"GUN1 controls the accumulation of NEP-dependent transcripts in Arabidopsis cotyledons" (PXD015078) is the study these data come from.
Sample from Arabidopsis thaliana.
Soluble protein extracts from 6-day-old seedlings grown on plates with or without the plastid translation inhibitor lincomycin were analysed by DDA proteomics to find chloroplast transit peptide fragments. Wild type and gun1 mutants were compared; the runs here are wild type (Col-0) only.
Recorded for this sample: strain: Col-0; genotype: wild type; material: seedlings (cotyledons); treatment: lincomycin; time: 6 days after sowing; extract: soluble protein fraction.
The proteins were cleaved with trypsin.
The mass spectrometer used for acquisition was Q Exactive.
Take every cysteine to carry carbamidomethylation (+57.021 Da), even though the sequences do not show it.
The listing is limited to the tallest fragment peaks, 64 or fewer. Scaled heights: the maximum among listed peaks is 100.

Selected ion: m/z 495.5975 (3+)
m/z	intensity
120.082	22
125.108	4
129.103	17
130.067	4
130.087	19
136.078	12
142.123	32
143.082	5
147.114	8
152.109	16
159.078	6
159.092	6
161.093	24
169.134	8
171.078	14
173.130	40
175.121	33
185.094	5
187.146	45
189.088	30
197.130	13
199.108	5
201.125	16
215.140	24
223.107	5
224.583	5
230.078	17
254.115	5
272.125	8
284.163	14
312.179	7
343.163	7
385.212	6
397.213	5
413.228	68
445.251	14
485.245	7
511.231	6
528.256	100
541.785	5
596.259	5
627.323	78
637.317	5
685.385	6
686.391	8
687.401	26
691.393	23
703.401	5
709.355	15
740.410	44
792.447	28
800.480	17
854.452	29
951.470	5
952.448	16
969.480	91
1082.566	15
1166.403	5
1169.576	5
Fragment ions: 175.121 y1+ +R, 312.179 y2+ +H, 413.228 y3+ +T, 528.256 y4+ +D, 627.323 y5+ +V, 740.410 y6+ +L, 854.452 y7+ +N, 969.480 y8+ +N[Deamidated], 485.245 y8++, 1082.566 y9+ +L, 541.785 y9++, 215.140 b2+ +LT, 511.231 y4-NH3+, 951.470 y8-H2O+, 952.448 y8-NH3+, 197.130 b2-H2O+, 385.212 b4-H2O+, 187.146 a2+, 161.093 int. TS-CO, 171.078 int. TS-H2O, 173.130 int. SL-CO, 189.088 int. TS, 201.125 int. SL, 230.078 int. N[Deamidated]N, 343.163 int. LN[Deamidated]N
Putative peptide: LTTSLN[Deamidated]NLVDTHR
Probability correct: 0.95
Elemental formula: C62H105N19O23
Matched intensity: 66%
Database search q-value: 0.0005
Neutral mass: 1483.771 Da
Order not shown by the fragments: L1-T2, T3-S4